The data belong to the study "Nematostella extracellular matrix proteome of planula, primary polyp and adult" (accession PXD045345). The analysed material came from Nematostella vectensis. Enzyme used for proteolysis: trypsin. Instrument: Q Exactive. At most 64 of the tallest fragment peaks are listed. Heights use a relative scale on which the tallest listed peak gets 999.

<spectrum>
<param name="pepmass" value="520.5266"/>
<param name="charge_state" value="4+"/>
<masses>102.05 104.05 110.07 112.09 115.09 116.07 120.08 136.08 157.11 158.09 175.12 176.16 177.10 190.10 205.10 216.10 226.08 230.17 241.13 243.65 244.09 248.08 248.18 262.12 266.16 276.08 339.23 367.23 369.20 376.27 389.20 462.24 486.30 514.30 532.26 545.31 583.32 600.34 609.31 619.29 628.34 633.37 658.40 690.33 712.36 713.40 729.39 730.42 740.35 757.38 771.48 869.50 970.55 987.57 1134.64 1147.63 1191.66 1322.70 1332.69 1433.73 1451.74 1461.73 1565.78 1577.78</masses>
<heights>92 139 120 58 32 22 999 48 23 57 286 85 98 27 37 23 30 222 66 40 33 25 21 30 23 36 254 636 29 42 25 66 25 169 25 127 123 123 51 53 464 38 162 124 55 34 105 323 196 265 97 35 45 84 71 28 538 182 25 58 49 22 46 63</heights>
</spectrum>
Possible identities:
- [TMT6plex]-HFNEMGFTRPPTLFR	near certain
PTMs: a TMT 6/10/11-plex tag on the N-terminus
Theoretical neutral mass: 2078.0723 Da
Intensity explained: 80%
Backbone bonds with an ion: 10 of 14
Protein: Death domain-containing protein (NEMVEDRAFT_v1g225310, A7TCN1)
Location: 114-128
Observed mass: 2078.077 Da
Order not shown by the fragments: T8-R9, P11-F14
Annotation: [(175.12, "y1"), (633.37, "y5"), (730.42, "y6"), (987.57, "y8"), (1134.64, "y9"), (1191.66, "y10"), (1322.70, "y11"), (1451.74, "y12"), (1565.78, "y13"), (367.23, "b1"), (514.30, "b2"), (628.34, "b3"), (757.38, "b4"), (157.11, "y1-H2O"), (158.09, "y1-NH3"), (713.40, "y6-NH3"), (869.50, "y7-NH3"), (970.55, "y8-NH3"), (1433.73, "y12-H2O"), (740.35, "b4-NH3"), (339.23, "a1"), (486.30, "a2"), (600.34, "a3"), (729.39, "a4"), (177.10, "int GF-CO"), (205.10, "int GF"), (216.10, "int NE-CO"), (226.08, "int NE-H2O"), (244.09, "int NE"), (262.12, "int FN"), (462.24, "int GFTR"), (102.05, "imm E"), (104.05, "imm M"), (110.07, "imm H"), (112.09, "imm R-NH3"), (120.08, "imm F"), (230.17, "tag ion")]